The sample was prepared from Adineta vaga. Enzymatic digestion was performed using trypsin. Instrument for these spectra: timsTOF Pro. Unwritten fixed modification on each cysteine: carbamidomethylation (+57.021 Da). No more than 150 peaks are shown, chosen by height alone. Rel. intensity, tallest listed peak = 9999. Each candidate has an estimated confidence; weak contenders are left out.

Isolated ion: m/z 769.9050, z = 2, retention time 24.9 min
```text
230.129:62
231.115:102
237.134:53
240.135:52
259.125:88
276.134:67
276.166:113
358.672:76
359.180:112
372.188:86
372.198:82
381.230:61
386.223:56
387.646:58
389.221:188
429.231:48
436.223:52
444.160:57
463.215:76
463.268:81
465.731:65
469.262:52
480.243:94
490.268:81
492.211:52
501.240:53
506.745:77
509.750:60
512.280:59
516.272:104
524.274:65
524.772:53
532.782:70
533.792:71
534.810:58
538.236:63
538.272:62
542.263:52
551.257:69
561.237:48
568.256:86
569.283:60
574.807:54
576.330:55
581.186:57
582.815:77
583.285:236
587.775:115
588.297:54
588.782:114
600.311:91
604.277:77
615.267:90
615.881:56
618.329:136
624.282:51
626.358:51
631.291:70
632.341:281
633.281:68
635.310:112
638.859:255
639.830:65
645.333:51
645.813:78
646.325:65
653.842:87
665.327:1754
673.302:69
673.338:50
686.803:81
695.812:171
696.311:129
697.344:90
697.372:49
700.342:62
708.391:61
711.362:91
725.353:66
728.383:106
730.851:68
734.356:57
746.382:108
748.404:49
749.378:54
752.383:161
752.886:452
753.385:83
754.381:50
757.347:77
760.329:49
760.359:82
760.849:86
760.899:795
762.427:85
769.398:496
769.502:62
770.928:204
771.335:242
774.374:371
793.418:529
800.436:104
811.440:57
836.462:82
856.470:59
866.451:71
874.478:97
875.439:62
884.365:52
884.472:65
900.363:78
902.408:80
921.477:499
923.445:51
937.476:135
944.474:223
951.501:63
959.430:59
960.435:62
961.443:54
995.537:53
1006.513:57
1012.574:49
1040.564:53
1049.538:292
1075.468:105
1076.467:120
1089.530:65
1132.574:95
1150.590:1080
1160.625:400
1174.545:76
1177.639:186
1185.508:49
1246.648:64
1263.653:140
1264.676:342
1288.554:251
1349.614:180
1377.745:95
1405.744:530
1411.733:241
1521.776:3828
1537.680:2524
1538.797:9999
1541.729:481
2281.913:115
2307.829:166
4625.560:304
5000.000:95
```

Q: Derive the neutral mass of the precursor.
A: The expression (m/z − 1.00728) × 2 evaluates to 1537.795 Da.

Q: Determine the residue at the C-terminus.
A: Arginine, symbol R.

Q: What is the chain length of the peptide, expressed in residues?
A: The peptide is 12 residues long.

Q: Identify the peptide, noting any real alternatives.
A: QFITQQKPYETR (very high, 99%)

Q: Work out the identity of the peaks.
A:
276.134 → b(2)
276.166 → y(2)
372.188 → b(3)-NH3
389.221 → b(3)
429.231 → b(7)-NH3++
490.268 → b(4)
516.272 → y(8)-H2O++
551.257 → y(4)-NH3
600.311 → b(5)-H2O
618.329 → b(5)
632.341 → y(10)++
665.327 → y(5)
697.372 → y(11)-NH3++
728.383 → b(6)-H2O
746.382 → b(6)
760.899 → precursor-H2O++
793.418 → y(6)
856.470 → b(7)-H2O
874.478 → b(7)
921.477 → y(7)
1049.538 → y(8)
1132.574 → y(9)-H2O
1150.590 → y(9)
1246.648 → y(10)-NH3
1263.653 → b(10)
1538.797 → precursor

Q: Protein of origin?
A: Dynein heavy chain (XAT740_LOCUS2662, A0A813SD90, Adineta ricciae), residues 2894 to 2905; number of other genes with the same peptide: 11.

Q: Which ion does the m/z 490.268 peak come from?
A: Peak at m/z 490.268, assigned b(4): the first 4 residues (QFIT), charge 1+.